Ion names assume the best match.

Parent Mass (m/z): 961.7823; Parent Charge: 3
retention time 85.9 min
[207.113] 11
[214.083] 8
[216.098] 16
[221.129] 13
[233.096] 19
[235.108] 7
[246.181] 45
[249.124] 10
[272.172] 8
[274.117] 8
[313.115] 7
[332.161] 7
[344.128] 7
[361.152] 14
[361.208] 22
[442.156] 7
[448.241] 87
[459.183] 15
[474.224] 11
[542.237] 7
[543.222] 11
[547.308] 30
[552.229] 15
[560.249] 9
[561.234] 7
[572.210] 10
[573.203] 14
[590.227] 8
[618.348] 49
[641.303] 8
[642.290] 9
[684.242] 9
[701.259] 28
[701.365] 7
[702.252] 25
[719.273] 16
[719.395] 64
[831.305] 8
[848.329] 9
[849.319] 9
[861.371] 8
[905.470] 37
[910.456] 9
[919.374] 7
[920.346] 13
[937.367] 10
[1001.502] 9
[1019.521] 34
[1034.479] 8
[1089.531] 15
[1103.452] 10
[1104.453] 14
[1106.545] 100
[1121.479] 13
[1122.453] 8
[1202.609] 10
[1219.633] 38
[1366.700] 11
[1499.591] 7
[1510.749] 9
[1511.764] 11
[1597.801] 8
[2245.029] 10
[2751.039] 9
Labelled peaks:
1106.545,y10
448.241,y4
719.395,y7
618.348,y6
246.181,y2
1219.633,y11
905.470,y8
1019.521,y9
547.308,y5
701.259,b6-H2O
702.252,b6-NH3
361.208,y3
233.096,a2
719.273,b6
216.098,internal TN
1089.531,y10-NH3
459.183,internal TNNE
573.203,b5-NH3
221.129,internal TF-CO
920.346,b8-NH3
1511.764,y14 iso1
1366.700,y12
207.113,internal FS-CO
1202.609,y11-NH3
249.124,internal TF
937.367,b8
572.210,b5-H2O
849.319,b7-NH3
1001.502,y9-H2O
1510.749,y14
848.329,b7-H2O
1122.453,b10-NH3
1597.801,y15
590.227,b5
919.374,b8-H2O
235.108,internal FS
344.128,b3-H2O
1499.591,b14-H2O
Top candidate: EMTNNEFATTFSGSFLSNWTAVSDVK - confident, 99%
PTMs: none
Theoretical neutral mass: 2882.3069 Da
Error: +6.3 ppm
Cleavages seen: 16 of 25
Measured neutral mass: 2882.325 Da

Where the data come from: Peptides were produced with trypsin as the protease. Dissociation method: HCD.